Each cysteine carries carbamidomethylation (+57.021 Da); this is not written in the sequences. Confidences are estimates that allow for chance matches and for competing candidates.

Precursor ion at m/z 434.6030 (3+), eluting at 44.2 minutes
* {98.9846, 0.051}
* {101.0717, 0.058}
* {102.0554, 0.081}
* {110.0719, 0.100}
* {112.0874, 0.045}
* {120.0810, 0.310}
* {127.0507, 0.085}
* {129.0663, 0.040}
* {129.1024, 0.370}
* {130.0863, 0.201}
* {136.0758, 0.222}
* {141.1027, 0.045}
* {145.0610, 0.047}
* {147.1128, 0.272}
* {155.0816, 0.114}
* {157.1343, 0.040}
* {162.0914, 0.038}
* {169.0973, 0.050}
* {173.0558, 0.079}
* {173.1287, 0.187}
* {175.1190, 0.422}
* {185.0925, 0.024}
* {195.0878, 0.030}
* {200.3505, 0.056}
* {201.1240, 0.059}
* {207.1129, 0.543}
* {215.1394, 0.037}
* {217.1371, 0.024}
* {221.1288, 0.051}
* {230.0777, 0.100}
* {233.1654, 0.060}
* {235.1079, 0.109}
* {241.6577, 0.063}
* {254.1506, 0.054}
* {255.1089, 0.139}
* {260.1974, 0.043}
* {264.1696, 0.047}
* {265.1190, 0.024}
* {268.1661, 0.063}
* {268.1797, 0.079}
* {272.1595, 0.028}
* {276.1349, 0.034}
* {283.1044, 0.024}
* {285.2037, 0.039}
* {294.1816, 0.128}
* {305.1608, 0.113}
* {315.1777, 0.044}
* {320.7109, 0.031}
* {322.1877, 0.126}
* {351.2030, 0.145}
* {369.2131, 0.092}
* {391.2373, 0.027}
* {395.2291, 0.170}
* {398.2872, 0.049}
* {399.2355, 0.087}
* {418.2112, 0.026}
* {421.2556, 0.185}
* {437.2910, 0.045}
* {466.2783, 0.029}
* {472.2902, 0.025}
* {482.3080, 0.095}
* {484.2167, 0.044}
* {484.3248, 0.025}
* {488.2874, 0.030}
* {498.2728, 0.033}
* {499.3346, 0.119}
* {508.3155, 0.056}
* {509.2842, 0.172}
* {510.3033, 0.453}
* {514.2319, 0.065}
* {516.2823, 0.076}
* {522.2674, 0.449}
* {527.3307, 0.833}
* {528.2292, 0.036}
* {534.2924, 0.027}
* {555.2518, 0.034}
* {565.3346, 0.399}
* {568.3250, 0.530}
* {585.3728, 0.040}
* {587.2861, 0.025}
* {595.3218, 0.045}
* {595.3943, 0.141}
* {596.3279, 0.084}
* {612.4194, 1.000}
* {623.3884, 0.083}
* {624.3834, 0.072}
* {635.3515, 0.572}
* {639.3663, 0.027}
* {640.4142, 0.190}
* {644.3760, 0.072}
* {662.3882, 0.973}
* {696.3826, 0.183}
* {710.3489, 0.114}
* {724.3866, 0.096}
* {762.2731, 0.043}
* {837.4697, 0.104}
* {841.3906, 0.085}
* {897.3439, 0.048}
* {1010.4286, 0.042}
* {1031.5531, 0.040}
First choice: KRIEIPGLTFK (85%); KRIELPGLTFK (10%)
Mods: none | Elemental formula: C61H104N16O15 | Explained intensity: 48% | Cleavages seen: 9 of 10 | Order not fixed by the main ion series: K1-R2
Peak annotations, taking the likeliest candidate:
* 102.0554 = imm. E
* 112.0874 = imm. R-NH3
* 120.0810 = imm. F
* 129.1024 = y1-H2O
* 130.0863 = y1-NH3
* 147.1128 = y1
* 254.1506 = internal-GLT-H2O
* 264.1696 = b4++
* 268.1661 = internal-IPG
* 268.1797 = b2-NH3
* 272.1595 = internal-GLT
* 285.2037 = b2
* 294.1816 = y2
* 320.7109 = b5++
* 369.2131 = internal-PGLT
* 395.2291 = y3
* 398.2872 = b3
* 399.2355 = internal-RIE
* 499.3346 = a4
* 508.3155 = y4
* 510.3033 = b4-NH3
* 516.2823 = internal-PGLTF
* 527.3307 = b4
* 565.3346 = y5
* 612.4194 = a5
* 623.3884 = b5-NH3
* 640.4142 = b5
* 644.3760 = y6-H2O
* 662.3882 = y6

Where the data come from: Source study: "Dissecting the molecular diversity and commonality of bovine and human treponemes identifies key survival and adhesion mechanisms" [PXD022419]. Experimental condition: organism: Treponema phagedenis; material: cell pellet. Cleaved with trypsin. Mass spectrometer used: Q Exactive.